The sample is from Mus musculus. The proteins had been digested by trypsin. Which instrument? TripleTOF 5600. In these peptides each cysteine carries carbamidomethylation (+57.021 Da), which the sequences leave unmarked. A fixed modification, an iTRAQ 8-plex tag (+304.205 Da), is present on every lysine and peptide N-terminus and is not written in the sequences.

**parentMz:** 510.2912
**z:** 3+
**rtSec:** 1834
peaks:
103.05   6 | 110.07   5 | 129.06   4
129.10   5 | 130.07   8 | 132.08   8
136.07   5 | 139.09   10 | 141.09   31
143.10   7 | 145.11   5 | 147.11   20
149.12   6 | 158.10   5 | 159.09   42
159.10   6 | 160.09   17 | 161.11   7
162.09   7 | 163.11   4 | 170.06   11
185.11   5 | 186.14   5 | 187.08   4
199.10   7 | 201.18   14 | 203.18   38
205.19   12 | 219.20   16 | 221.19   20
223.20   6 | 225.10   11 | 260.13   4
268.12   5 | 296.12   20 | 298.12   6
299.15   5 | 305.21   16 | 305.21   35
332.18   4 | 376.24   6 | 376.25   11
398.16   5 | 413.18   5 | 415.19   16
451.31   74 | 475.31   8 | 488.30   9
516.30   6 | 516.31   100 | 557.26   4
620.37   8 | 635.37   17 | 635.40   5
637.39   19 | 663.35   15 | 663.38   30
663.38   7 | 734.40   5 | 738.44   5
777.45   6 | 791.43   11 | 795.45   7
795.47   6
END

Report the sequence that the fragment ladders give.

The precursor at m/z 510.2912 with charge 3+ has a neutral mass of 1527.852 Da.

y-ion ladder, read starting at the C-terminus, from H2O plus a proton (19.018):
y1 451.31: +432.29 = K(+304.21)
y2 637.39: +186.08 = W
y3 738.44: +101.05 = T
y4 795.47: +57.03 = G
From the final y ion to the whole peptide (MH+): 733.39 = an unread stretch

In the b series, reading runs from the N-terminus and begins at a proton (1.007):
b2 516.31: +515.30 = tentatively N + P, after taking off the terminal +304.21, order unknown
b3 663.38: +147.07 = F
b4 734.40: +71.02 = A
b5 791.43: +57.03 = G
Final b -> MH+ less water: 719.42 = an unread stretch

Sequence with mass gaps: <gap 515.30>FAGTWK.

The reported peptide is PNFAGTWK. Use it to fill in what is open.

Gap 515.30 -> (+304.21)-PN (515.301)
Its calculated mass is 1527.866 Da, and the precursor gives 1527.852.

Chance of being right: 99%
Fragment ions:
451.31,y1
637.39,y2
738.44,y3
795.47,y4
516.31,b2
663.38,b3
734.40,b4
791.43,b5
620.37,y2-17
777.45,y4-18
488.30,a2
635.37,a3
159.09,immonium W
305.21,whole tag